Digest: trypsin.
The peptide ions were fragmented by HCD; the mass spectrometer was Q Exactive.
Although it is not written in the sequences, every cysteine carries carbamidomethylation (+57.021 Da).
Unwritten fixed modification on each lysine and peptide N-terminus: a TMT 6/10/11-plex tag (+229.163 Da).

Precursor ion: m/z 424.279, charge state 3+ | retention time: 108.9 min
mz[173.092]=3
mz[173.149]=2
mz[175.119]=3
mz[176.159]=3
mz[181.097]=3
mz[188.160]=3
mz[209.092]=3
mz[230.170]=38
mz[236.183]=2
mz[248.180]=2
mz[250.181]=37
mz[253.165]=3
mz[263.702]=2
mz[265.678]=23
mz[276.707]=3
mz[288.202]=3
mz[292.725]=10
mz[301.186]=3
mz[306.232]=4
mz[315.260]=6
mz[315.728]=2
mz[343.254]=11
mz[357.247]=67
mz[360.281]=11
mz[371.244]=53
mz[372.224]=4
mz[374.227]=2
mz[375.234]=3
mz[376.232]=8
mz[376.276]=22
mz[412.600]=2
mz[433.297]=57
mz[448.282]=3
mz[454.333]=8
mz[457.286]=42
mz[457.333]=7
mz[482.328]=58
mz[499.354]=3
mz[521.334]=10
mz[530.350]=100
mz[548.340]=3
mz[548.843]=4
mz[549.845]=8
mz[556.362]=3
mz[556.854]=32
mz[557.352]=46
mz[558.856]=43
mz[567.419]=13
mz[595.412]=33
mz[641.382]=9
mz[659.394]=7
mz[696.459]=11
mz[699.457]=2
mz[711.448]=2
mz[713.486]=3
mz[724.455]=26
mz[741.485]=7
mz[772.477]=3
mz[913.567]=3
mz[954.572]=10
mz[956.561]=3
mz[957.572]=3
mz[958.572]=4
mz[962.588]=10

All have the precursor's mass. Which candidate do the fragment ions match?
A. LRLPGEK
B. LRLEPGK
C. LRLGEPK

LRLEPGK, listed as B.

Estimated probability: 95%
Fragment ions: whole tag at 230.170 | b2++ at 250.181 | y3++ at 265.678 | a1 at 315.260 | b1 at 343.254 | b4++ at 371.244 | y1 at 376.276 | y2 at 433.297 | b6++ at 448.282 | b2-NH3 at 482.328 | b2 at 499.354 | y3 at 530.350 | b3-NH3 at 595.412 | y4-H2O at 641.382 | y4 at 659.394 | a4 at 713.486 | b4-NH3 at 724.455 | b4 at 741.485 | y5 at 772.477